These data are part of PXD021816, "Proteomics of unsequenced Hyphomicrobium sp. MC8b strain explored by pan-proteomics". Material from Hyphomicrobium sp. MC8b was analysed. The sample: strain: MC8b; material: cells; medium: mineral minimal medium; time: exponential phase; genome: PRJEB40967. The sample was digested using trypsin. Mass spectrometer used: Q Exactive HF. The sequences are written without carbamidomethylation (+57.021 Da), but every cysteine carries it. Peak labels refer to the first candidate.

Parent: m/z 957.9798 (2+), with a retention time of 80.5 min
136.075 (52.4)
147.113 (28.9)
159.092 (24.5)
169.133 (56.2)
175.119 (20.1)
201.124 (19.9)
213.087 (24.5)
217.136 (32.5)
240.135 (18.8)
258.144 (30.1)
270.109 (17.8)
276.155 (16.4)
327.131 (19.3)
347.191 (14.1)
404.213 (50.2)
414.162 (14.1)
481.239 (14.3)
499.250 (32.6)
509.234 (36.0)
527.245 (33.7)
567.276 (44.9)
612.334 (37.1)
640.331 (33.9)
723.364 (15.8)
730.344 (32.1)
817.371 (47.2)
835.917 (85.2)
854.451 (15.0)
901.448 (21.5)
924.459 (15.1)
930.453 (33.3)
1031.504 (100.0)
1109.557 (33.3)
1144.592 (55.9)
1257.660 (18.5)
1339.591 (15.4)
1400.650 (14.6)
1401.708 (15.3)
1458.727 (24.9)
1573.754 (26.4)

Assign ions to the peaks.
{"Y immonium": 136.075, "y(1)": 147.113, "internal-SL": 201.124, "internal-PN(+0.98)": 213.087, "a(2)": 217.136, "y(2)-H2O": 258.144, "internal-PN(+0.98)G": 270.109, "y(2)": 276.155, "internal-YY": 327.131, "y(3)": 347.191, "y(4)": 404.213, "internal-PN(+0.98)GGS": 414.162, "internal-PN(+0.98)GGSL": 527.245, "y(5)": 567.276, "y(6)": 730.344, "y(16)++": 835.917, "y(17)++": 901.448, "y(10)": 1144.592, "y(11)": 1257.660, "y(13)": 1401.708, "y(14)": 1458.727, "y(15)": 1573.754}

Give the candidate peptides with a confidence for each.
LMPN(+0.98)GGSLVTLTYYGAEK
Assignment confidence: very high